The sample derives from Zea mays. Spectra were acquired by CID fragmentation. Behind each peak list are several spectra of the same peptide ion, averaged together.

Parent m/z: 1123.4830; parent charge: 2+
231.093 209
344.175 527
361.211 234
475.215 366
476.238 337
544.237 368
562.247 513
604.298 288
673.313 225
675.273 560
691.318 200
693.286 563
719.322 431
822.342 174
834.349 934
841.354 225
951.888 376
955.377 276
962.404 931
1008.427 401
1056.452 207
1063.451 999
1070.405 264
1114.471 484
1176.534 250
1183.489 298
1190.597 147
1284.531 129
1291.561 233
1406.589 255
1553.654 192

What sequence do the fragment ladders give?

The 2+ precursor at m/z 1123.4830 corresponds to a neutral mass of 2244.951 Da.

Series: y; read from: C-terminus; start: water plus a proton (19.018):
y 361.211: +342.193 = a gap that may be R + W (this step gives no order)
y 476.238: +115.027 = D
y 604.298: +128.060 = Q
y 719.322: +115.024 = D
y 834.349: +115.027 = D
y 962.404: +128.055 = Q
y 1063.451: +101.047 = T
y 1176.534: +113.083 = L/I
y 1291.561: +115.027 = D
y 1406.589: +115.028 = D
y 1553.654: +147.065 = F
Gap between the last y ion and the whole peptide (MH+): 692.30 = a stretch of undetermined residues

b series, N-terminal end first, starting from the mass of a proton (1.007):
b2 231.093: +230.086 = a gap that may be E + T (this step gives no order)
b3 344.175: +113.082 = L/I
b4 475.215: +131.040 = M
b5 562.247: +87.032 = S
b6 693.286: +131.039 = M
b8 955.377: +262.091 = a gap that may be D + F, or M + M (this step gives no order)
b9 1070.405: +115.028 = D
b10 1183.489: +113.084 = L/I
b11 1284.531: +101.042 = T

From these steps alone: <230.086>LMSMFDDLTQDDQD<342.193>. L stands for leucine or isoleucine, which have the same mass.

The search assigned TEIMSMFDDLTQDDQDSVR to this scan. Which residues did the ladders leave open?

TE weighs 230.090, for the gap of 230.086.
SVR weighs 342.202, for the gap of 342.193.
Its calculated mass is 2244.951 Da, and the precursor gives 2244.951.

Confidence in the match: high, 99%
Explained peaks:
* 1063.451 = y9+
* 834.349 = y7+
* 962.404 = y8+
* 693.286 = b6+
* 675.273 = b6-H2O+
* 344.175 = b3+
* 562.247 = b5+
* 1114.471 = precursor-H2O++
* 719.322 = y6+
* 1008.427 = y17++
* 951.888 = y16++
* 544.237 = b5-H2O+
* 475.215 = b4+
* 476.238 = y4+
* 1183.489 = b10+
* 604.298 = y5+
* 955.377 = b8+
* 1070.405 = b9+
* 1406.589 = y12+
* 1176.534 = y10+
* 361.211 = y3+
* 1291.561 = y11+
* 231.093 = b2+
* 1553.654 = y13+
* 822.342 = b7-H2O+
* 1284.531 = b11+